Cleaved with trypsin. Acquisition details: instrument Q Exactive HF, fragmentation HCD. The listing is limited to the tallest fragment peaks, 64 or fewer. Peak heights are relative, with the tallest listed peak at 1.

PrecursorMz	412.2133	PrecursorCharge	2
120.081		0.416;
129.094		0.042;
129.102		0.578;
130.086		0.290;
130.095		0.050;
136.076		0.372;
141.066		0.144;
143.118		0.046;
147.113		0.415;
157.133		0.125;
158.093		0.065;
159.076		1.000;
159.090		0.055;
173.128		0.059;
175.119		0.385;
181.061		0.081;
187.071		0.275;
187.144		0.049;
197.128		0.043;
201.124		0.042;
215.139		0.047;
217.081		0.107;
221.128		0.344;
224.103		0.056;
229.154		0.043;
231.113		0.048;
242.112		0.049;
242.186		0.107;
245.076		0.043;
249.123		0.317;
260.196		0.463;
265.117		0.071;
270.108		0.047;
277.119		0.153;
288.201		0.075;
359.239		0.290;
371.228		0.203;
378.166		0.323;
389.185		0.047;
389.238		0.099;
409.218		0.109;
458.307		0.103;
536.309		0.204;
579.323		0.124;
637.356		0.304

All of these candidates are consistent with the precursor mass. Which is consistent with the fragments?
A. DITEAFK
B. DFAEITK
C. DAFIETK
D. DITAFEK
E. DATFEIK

Best fit: E
In terms of matched b and y ions, the counts are 1 for A, 1 for B, 3 for C, 1 for D and 6 for E.

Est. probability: 0.99
Explained peaks: 120.081 imm(F), 129.102 y1-H2O, 130.086 y1-NH3, 147.113 y1, 159.076 a2, 187.071 b2, 221.128 int TF-CO, 231.113 int TF-H2O, 242.186 y2-H2O, 249.123 int TF, 260.196 y2, 270.108 b3-H2O, 277.119 int FE, 371.228 y3-H2O, 378.166 int TFE, 389.238 y3, 536.309 y4, 637.356 y5